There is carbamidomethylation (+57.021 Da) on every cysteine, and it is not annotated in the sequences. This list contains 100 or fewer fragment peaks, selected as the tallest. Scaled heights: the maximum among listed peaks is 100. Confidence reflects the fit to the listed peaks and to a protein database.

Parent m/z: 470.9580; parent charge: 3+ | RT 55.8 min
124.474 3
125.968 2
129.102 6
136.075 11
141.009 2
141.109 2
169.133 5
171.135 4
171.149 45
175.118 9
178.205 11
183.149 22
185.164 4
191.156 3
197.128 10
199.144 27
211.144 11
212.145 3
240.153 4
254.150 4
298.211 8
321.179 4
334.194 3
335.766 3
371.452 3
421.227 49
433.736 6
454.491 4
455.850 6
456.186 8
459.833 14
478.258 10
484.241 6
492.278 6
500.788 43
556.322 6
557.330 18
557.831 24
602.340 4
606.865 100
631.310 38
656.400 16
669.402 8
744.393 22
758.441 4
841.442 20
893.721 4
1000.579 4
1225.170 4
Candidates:
#1 VVVLPFPREKAR | 0.90
Molecular formula: C66H111N19O15 | Precursor mass error: +1.0 ppm | Intensity explained: 53% | From protein: Cystatin fetuin-B-type domain-containing protein (EGK_11810, G7MJ29) | Position in protein: 353-364
Fragment assignments: 171.149 [a2], 175.118 [y1], 183.149 [int(LP-CO)], 199.144 [b2], 211.144 [int(LP)], 212.145 [int(LP) M+1], 298.211 [b3], 492.278 [y8-NH3++], 500.788 [y8++], 557.330 [y9++], 557.831 [y9++ M+1], 606.865 [y10++], 656.400 [y11++], 1000.579 [y8]
Probable second peptide in the scan: VPIFYSSK (2+, m/z 470.76): 197.128 [b2], 321.179 [y3], 484.241 [y4], 631.310 [y5], 744.393 [y6], 841.442 [y7]

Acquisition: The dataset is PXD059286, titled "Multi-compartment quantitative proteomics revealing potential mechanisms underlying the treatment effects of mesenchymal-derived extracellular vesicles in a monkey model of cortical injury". Sample origin: Macaca mulatta. Protease for the digest: trypsin. The mass spectrometer used was Orbitrap Fusion Lumos, with HCD as the fragmentation method.